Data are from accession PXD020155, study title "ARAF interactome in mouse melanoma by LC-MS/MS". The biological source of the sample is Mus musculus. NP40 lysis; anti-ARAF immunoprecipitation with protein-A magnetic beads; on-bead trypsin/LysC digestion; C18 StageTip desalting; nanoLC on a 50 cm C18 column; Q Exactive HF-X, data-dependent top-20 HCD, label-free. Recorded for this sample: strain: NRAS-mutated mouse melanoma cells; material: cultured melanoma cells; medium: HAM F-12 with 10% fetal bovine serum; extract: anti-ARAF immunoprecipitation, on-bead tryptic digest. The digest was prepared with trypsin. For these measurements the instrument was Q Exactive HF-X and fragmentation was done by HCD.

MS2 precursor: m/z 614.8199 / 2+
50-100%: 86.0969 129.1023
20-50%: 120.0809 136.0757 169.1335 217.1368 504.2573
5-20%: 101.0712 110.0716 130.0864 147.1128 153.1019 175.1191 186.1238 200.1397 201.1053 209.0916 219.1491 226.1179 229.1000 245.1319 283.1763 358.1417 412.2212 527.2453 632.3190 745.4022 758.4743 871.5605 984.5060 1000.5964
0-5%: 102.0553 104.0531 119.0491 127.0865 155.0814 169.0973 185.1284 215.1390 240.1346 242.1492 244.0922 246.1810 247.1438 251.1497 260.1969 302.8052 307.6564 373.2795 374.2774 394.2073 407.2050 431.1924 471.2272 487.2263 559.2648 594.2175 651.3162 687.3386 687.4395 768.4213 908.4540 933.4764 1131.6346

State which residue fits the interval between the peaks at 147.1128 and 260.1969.
Spacing 113.0841 -> leucine or isoleucine (L/I), residue mass 113.0841.

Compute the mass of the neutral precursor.
Using (m/z − 1.00728) × 2, the mass is 1227.625 Da.

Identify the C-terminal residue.
Lysine [K].

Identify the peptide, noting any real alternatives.
#1 IMSETYMLIK: 99%

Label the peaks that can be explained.
129.1023 (y1-H2O), 86.0969 (L/I immonium), 136.0757 (Y immonium), 217.1368 (a2), 984.5060 (y8), 147.1128 (y1), 130.0864 (y1-NH3), 245.1319 (b2), 104.0531 (M immonium), 102.0553 (E immonium), 260.1969 (y2), 373.2795 (y3)

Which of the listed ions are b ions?
b2.